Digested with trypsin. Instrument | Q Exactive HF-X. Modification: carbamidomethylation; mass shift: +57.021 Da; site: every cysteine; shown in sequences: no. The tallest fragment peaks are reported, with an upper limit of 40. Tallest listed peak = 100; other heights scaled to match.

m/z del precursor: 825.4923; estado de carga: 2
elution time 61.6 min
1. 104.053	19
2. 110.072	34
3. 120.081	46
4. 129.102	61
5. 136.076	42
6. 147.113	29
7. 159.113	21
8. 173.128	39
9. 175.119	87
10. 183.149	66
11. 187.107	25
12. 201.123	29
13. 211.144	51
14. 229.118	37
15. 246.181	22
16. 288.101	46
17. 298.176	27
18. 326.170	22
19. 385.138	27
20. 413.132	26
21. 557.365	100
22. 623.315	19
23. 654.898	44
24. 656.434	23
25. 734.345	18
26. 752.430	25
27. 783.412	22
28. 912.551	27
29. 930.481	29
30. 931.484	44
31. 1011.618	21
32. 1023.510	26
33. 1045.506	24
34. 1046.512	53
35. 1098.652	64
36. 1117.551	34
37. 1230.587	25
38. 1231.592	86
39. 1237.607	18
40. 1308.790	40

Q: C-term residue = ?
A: Lysine, written K.

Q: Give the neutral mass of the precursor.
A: The m/z less the proton mass (1.00728), all multiplied by 2, is 1648.970 Da.

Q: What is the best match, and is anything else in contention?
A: IDIPLSVQQVPTIVK (99%)

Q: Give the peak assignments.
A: 129.102 y1-H2O, 147.113 y1, 201.123 a2, 229.118 b2, 246.181 y2, 298.176 internal PLS, 326.170 internal DIP, 557.365 y5, 654.898 y12²⁺, 656.434 y6, 912.551 y8, 1011.618 y9, 1098.652 y10, 1308.790 y12

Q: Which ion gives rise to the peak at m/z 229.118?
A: For m/z 229.118, the assignment is b2: the first 2 residues (ID), charge 1+.